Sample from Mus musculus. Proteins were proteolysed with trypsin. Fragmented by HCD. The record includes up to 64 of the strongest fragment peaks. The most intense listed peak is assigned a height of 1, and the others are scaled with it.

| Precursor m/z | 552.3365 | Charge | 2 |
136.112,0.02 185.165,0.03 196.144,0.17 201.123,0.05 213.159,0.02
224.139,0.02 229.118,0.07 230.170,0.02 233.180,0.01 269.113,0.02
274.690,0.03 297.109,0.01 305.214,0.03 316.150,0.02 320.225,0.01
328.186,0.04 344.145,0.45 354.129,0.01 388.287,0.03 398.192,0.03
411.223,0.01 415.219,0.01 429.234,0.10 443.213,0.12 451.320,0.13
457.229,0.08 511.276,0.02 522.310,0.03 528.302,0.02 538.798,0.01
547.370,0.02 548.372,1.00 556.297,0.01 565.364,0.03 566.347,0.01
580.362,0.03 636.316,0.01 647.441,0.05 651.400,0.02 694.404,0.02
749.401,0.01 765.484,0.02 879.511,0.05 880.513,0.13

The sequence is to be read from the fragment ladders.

The precursor ion (m/z 552.3365, charge 2+) has a neutral mass of 1102.658 Da.

y series, C-terminal end first, starting from the mass of water plus a proton (19.018):
y1 451.320: +432.302 = K(+304.21)
y2 548.372: +97.052 = P
y3 647.441: +99.069 = V
Gap from the last y ion to MH+: 456.22 = an unresolved gap

b series from the N-terminal end, starting value H+ (1.007):
b2 229.118: +228.111 = a gap, perhaps D + L/I, or E + V, or M + P
b3 344.145: +115.027 = D
b4 457.229: +113.084 = L/I
b5 556.297: +99.068 = V
Final b -> MH+ less water: 529.36 = a gap, perhaps K(+304.21) + P

Putting the steps together: (228.111 Da)DLVPK[+304.2071]. This is not a full sequence. L is written for L/I.

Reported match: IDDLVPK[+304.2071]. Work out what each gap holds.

- ID: calculated 228.111, observed 228.111
Peptide mass: 1102.656 Da (calculated).

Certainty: 95%
Fragment matches: y1 = 451.320, y2 = 548.372, y3 = 647.441, b2 = 229.118, b3 = 344.145, b4 = 457.229, b5 = 556.297, a2 = 201.123, a3 = 316.150, a4 = 429.234, a5 = 528.302, LV-CO internal = 185.165, LV internal = 213.159, DLV internal = 328.186, DDLV internal = 443.213, tag ion = 305.214